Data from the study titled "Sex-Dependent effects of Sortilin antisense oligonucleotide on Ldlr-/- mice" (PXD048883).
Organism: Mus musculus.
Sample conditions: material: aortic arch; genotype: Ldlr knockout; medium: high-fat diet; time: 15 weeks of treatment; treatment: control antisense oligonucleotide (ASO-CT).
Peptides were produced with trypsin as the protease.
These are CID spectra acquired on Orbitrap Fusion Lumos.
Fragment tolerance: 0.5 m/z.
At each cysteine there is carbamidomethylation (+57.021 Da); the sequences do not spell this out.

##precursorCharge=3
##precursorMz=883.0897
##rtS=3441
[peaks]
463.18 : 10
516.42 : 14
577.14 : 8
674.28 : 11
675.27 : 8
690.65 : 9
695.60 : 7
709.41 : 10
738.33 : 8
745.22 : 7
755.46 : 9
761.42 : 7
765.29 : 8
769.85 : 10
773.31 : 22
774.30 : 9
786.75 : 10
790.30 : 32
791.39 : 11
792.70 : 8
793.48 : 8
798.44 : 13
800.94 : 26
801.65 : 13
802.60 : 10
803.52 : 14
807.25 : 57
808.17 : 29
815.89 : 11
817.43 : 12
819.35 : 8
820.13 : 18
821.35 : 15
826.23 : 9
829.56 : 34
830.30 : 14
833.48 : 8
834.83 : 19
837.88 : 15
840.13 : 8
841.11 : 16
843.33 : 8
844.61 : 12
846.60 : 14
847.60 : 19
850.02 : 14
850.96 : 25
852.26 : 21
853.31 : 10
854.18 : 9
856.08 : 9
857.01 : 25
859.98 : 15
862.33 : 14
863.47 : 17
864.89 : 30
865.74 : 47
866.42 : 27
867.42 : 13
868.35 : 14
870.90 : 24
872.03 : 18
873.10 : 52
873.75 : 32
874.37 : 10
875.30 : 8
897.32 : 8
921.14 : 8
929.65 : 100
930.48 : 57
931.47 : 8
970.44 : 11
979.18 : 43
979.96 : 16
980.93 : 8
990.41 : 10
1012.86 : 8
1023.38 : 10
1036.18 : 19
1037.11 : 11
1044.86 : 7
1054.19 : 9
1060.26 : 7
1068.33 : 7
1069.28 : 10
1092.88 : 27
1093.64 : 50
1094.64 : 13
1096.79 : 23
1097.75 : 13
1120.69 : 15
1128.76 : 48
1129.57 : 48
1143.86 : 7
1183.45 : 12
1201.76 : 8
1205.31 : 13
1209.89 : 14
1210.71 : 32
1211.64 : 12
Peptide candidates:
  DLYANNVLSGGTTM(+15.99)YPGIADRM(+15.99)QK - 0.90
Modified residues: oxidation on M14 and oxidation on M22; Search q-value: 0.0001; Residues whose order the peaks leave open: D1-L2, G11-K24
Identified fragments:
b4	463.18
b5	577.14
b7	790.30
b7 iso1	791.39
y14^2+	800.94
y22^3+	807.25
y15^2+	829.56
y16^2+	873.10
y17^2+	929.65
y18^2+	979.18
b9	990.41
y19^2+	1036.18
y21^2+	1128.76